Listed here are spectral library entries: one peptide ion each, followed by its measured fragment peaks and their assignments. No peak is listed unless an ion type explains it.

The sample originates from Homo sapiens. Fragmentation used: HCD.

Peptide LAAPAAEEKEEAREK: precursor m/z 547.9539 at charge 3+
-----
1289.6404[13] <y11>
1218.5947[19] <y10>
1147.5587[20] <y9>
1018.5164[20] <y8>
889.4724[22] <y7>
764.8860[14] <y14^2>
761.3788[27] <y6>
748.3741[4] <b14^2>
729.3651[41] <y13^2>
720.3609[4] <y13-H2O^2>
693.8464[100] <y12^2>
684.8409[10] <y12-H2O^2>
645.3200[38] <y11^2>
636.8142[4] <y11-H2O^2 13C>
636.3160[4] <y11-H2O^2>
632.3374[13] <y5>
626.3121[5] <int PAAEEK>
609.8008[29] <y10^2>
601.2898[3] <y10-NH3^2>
600.7957[5] <y10-H2O^2>
565.2786[4] <y9-H2O^2>
509.7610[6] <y8^2>
503.2930[11] <y4>
498.2201[9] <int PAAEE>
462.8995[30] <y12^3>
445.2397[5] <y7^2>
369.1773[10] <int PAAE>
311.1713[5] <int AAPA>
276.1547[3] <y2>
258.1446[4] <y2-H2O>
256.1654[9] <b3>
240.1342[31] <int AAP>
201.0869[5] <int AE>
185.1285[58] <b2>
169.0973[19] <int AP>
157.1337[43] <a2>
147.1131[14] <y1>
143.0813[6] <int AA>
141.1023[17] <int AP-CO>
130.0866[7] <y1-NH3>
129.1022[36] <y1-H2O>
115.0864[5] <int AA-CO>
-----
How sure: high